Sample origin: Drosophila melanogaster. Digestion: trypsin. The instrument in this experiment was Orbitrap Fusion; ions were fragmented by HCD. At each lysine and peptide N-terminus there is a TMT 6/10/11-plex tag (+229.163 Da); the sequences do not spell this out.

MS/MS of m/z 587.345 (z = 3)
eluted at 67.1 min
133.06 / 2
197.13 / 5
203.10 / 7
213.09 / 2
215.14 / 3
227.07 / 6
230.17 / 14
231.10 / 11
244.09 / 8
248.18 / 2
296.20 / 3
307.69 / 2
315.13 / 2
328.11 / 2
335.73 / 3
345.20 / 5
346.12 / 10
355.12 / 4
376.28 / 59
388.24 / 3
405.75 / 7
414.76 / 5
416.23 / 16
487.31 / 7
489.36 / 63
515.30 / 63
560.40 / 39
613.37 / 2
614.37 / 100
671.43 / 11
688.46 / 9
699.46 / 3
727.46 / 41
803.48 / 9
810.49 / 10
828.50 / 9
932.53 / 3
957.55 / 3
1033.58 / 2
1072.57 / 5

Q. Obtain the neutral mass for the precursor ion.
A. The calculation (m/z − 1.00728) × 3 returns 1759.013 Da.

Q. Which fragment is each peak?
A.
* 376.28 = y1+ +K
* 489.36 = y2+ +L
* 560.40 = y3+ +A
* 688.46 = y4+ +Q
* 803.48 = y5+ +D
* 932.53 = y6+ +E
* 1033.58 = y7+ +T
* 345.20 = b1+ +D
* 416.23 = b2+ +A
* 515.30 = b3+ +V
* 614.37 = b4+ +V
* 727.46 = b5+ +I
* 828.50 = b6+ +T
* 957.55 = b7+ +E
* 1072.57 = b8+ +D
* 671.43 = y4-NH3+
* 810.49 = b6-H2O+
* 388.24 = a2+
* 487.31 = a3+
* 699.46 = a5+
* 197.13 = IT-H2O internal
* 203.10 = TE-CO internal
* 213.09 = TE-H2O internal
* 215.14 = IT internal
* 231.10 = TE internal
* 244.09 = DQ internal
* 315.13 = DQA internal
* 328.11 = TED-H2O internal
* 346.12 = TED internal
* 230.17 = intact tag

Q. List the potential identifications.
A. DAVVITEDQALK
Est. probability: 0.99

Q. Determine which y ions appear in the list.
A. y1, y2, y3, y4, y5, y6 and y7.